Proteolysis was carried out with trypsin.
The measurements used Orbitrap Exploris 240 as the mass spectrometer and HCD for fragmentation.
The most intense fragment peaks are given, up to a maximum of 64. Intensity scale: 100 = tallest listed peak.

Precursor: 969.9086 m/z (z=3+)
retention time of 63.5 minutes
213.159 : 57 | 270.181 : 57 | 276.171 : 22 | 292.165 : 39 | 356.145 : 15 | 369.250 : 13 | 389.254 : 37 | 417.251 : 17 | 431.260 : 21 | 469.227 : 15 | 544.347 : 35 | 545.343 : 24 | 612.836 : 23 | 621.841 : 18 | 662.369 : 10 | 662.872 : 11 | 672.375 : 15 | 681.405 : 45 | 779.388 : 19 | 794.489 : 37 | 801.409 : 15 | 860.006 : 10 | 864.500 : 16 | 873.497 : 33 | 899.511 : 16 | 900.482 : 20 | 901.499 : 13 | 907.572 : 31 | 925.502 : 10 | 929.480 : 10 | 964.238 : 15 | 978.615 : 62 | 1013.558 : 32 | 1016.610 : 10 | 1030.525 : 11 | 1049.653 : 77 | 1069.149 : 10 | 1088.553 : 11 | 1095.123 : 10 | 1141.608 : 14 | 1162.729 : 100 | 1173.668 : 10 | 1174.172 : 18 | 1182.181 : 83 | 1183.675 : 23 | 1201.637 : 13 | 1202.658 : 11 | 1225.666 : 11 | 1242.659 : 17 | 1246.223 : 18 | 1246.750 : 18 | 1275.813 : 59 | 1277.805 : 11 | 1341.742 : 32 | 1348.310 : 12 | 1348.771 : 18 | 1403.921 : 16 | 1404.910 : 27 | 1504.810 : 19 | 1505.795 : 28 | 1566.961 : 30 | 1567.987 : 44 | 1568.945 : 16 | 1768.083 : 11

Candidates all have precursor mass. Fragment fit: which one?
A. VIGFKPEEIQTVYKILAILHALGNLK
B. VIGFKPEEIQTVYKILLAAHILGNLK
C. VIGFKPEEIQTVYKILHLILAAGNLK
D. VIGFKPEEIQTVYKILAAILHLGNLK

Answer: D
The b and y ion matches total 23 for A, 23 for B, 21 for C and 26 for D.

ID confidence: confident, 99%
Assignments: 213.159 b2 | 270.181 b3 | 276.171 int FK | 292.165 int YK | 356.145 int PEE | 369.250 int ILAA | 389.254 a4 | 417.251 b4 | 431.260 y4 | 469.227 int PEEI | 544.347 y5 | 545.343 b5 | 612.836 b11-H2O^2 | 621.841 b11^2 | 662.369 b12-H2O^2 | 662.872 b12-NH3^2 | 681.405 y6 | 794.489 y7 | 864.500 b15-H2O^2 | 873.497 b15^2 | 900.482 b8 | 907.572 y8 | 964.238 p-NH3^3 | 978.615 y9 | 1013.558 b9 | 1049.653 y10 | 1069.149 y19^2 | 1141.608 b10 | 1162.729 y11 | 1173.668 b21-H2O^2 | 1174.172 b21-NH3^2 | 1182.181 y21^2 | 1225.666 b11-NH3 | 1242.659 b11 | 1246.223 y22^2 | 1275.813 y12 | 1341.742 b12 | 1403.921 y13 | 1504.810 b13 | 1566.961 y14